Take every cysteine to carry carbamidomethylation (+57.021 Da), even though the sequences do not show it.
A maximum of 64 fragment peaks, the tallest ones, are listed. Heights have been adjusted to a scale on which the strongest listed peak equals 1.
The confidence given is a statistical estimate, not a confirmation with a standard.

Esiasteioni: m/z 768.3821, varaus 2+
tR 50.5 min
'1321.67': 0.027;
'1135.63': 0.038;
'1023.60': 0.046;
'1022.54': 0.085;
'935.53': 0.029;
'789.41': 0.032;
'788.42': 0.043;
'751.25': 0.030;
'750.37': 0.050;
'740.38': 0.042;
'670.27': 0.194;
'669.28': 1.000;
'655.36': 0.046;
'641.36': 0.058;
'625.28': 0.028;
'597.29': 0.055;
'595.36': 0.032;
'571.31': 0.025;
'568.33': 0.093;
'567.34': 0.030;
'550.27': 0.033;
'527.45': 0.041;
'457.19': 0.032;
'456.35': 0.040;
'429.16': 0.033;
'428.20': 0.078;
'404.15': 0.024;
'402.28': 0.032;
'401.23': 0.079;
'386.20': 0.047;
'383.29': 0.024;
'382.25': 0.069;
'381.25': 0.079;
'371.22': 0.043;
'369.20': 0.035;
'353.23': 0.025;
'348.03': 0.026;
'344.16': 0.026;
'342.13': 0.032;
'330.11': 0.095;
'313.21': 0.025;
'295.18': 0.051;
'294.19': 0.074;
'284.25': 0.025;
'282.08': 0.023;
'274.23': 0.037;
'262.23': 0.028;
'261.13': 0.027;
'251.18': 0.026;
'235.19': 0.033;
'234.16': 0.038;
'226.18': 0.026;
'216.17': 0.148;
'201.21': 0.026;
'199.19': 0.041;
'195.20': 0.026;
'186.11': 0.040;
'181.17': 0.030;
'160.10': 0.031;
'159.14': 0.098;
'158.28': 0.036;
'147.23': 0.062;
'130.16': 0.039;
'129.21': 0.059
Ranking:
1. SQNAISFFNVGHSK	very strong, 99%
Mods: none
Elemental formula: C68H102N20O21
Monoisotopic mass: 1534.7528 Da
Intensity explained: 29%
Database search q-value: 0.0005
Source protein: Oxysterol-binding protein-related protein 11 (OSBPL11, Q9BXB4)
Protein positions: 189-202
What each peak is: [(147.23, "y1 +K"), (234.16, "y2 +S"), (371.22, "y3 +H"), (428.20, "y4 +G"), (527.45, "y5 +V"), (641.36, "y6 +N"), (788.42, "y7 +F"), (935.53, "y8 +F"), (1022.54, "y9 +S"), (1135.63, "y10 +I"), (568.33, "y10^2"), (330.11, "b3 +SQN"), (401.23, "b4 +A"), (129.21, "y1-H2O"), (353.23, "y3-H2O"), (199.19, "b2-NH3"), (313.21, "b3-NH3"), (216.17, "b2 or y2-H2O"), (1023.60, "y9 iso1")]

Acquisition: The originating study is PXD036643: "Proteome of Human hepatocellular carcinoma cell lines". Origin (species): Homo sapiens. The sample: run type: fraction series; strain: HCCLM3; material: cultured cells; health: hepatocellular carcinoma; medium: DMEM with 10% fetal bovine serum; extract: whole-cell lysate tryptic peptides, high-pH reversed-phase fractionated; fraction: 6. The proteins had been digested by trypsin. Fragmentation by HCD; spectra measured on Q Exactive HF. MS2 resolution: low (0.5 m/z tolerance).